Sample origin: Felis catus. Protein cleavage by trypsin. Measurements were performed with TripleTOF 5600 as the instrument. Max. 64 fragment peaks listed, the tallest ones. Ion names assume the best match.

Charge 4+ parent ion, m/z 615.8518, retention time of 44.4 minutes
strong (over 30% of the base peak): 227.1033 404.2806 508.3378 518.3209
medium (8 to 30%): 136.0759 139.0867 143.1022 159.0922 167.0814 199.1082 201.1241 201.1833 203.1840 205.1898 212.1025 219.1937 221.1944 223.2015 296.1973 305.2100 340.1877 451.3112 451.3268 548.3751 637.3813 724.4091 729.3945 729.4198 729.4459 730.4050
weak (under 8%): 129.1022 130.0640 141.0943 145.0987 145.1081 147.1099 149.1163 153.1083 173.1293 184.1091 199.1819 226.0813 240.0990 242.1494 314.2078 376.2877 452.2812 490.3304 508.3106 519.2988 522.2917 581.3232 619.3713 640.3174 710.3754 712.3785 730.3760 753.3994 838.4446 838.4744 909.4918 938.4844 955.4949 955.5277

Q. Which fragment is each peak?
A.
451.3112,y1
508.3378,y2
637.3813,y3
724.4091,y4
838.4446,y5
404.2806,b1
518.3209,b2
729.4198,b4
955.5277,b6
619.3713,y3-H2O
938.4844,b6-NH3
376.2877,a1
490.3304,a2
296.1973,int. LLS-H2O
314.2078,int. LLS
340.1877,int. PEL
305.2100,tag ion

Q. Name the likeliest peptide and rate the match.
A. [+304.2054]-VNPNPELLSLLQNSEGK[+304.2054] (confidence 0.99)

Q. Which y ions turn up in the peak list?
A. y1, y2, y3, y4 and y5.

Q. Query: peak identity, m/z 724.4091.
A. The ion observed at m/z 724.4091 is y4. It represents the last 4 residues (SEGK), charge 1+.